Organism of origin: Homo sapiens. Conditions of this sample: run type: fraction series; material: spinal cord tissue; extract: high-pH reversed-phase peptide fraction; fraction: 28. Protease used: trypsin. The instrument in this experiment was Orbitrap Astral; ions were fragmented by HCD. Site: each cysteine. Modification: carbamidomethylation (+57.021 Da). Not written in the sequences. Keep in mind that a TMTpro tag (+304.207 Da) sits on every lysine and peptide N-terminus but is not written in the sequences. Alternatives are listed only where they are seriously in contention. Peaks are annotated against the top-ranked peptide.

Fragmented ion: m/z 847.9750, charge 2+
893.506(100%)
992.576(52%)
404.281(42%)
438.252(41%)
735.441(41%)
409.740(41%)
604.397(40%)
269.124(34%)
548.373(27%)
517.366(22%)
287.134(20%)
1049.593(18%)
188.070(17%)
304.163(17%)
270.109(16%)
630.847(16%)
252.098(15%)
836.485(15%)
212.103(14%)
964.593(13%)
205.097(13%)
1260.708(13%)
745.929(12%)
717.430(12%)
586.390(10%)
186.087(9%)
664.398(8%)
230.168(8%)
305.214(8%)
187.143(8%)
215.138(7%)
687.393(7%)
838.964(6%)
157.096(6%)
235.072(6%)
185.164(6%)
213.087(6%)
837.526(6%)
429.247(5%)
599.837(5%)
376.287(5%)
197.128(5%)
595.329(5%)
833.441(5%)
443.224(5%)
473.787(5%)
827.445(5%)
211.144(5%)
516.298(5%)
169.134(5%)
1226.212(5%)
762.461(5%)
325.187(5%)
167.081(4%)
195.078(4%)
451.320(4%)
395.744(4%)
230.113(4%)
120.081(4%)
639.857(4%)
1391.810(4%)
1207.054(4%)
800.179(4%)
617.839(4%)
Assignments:
ion	m/z
b6+	893.506
b7+	992.576
b1+	404.281
b4+	735.441
b3+	604.397
int(GQT-H2O)	269.124
b2+	517.366
int(GQT)	287.134
b8+	1049.593
y2+	304.163
b5+	836.485
int(QT-H2O)	212.103
y1+	205.097
b4-H2O+	717.430
b3-H2O+	586.390
int(GQ)	186.087
whole tag	305.214
int(TL-CO)	187.143
int(TL)	215.138
precursor-H2O++	838.964
int(GV)	157.096
a1+	376.287
int(TL-H2O)	197.128
int(QT)	230.113
Best match: VLSMTGVGQTLVW
ID confidence: very high
Not ruled out: none close
Source protein: GTP cyclohydrolase 1 feedback regulatory protein (GCHFR, P30047); Position in protein: 67-79; Taxon: Homo sapiens; Peptide ends: one end was not made by the enzyme; Residues whose order the peaks leave open: Q9-L11